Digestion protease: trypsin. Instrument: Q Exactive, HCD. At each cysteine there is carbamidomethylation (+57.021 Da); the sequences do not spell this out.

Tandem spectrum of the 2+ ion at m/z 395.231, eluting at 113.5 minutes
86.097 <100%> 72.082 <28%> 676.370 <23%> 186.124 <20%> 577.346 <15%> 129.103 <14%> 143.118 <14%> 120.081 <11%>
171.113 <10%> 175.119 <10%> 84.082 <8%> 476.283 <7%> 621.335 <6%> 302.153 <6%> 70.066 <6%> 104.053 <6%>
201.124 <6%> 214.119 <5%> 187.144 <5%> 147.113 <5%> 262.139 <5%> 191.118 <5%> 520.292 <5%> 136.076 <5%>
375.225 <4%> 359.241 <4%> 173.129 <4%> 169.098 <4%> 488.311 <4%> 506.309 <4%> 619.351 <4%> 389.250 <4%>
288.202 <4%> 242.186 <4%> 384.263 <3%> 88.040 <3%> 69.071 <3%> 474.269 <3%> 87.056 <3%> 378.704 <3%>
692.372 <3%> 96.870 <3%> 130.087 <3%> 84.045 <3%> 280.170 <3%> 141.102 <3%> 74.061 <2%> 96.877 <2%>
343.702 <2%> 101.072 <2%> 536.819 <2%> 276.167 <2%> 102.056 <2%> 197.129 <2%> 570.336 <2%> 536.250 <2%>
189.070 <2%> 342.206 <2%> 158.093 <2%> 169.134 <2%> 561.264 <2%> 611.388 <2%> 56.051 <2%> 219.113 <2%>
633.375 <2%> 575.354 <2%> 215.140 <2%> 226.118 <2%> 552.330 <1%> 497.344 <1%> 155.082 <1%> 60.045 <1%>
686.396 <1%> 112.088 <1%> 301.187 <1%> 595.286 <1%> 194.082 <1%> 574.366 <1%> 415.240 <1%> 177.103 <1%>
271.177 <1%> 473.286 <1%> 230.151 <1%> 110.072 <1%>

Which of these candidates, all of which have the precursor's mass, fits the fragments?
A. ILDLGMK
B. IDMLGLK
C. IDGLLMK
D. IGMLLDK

D - IGMLLDK. Counting the matched b and y ions gives 3 for A, 2 for B, 2 for C and 9 for D.

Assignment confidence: confident
Annotation: y1 147.113; y2 262.139; y3 375.225; y4 488.311; y5 619.351; y6 676.370; b2 171.113; b3 302.153; b4 415.240; y1-H2O 129.103; y1-NH3 130.087; a2 143.118; internal GM 189.070; imm K-NH3 84.082; imm L/I 86.097; imm D 88.040; imm M 104.053